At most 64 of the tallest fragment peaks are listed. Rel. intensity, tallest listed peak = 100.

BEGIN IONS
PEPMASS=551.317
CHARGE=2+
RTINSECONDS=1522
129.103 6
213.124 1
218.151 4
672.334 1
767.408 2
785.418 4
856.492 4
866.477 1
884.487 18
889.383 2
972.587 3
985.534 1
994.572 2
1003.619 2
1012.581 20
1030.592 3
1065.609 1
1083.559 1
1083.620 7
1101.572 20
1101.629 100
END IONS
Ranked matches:
1. EEREKLVKA (99%)
Modifications: none; Formula: C47H84N14O16; Monoisotopic mass: 1100.6190 Da; Intensity explained: 78%; Bond coverage: 5 of 8; Source protein: T-complex protein 1 subunit zeta (CCT6A, P40227); Neutral mass: 1100.619 Da; Stretches of unproven order: E2-K5
Fragment assignments:
| m/z | ion |
|---|---|
| 218.151 | y_2 |
| 672.334 | b_5 |
| 767.408 | b_6-H2O |
| 785.418 | b_6 |
| 856.492 | a_7 |
| 866.477 | b_7-H2O |
| 884.487 | b_7 |
| 972.587 | y_8 |
| 994.572 | b_8-H2O |
| 1012.581 | b_8 |
| 1101.629 | precursor |

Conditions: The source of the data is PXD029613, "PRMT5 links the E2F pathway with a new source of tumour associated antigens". The biological source of the sample is Homo sapiens. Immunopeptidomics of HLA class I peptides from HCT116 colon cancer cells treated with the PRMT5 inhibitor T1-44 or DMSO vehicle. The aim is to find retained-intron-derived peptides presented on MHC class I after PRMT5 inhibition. The sample: strain: HCT116; material: colon cancer cells. Sample preparation did not include digestion with a protease. Instrument for these spectra: Orbitrap Fusion Lumos.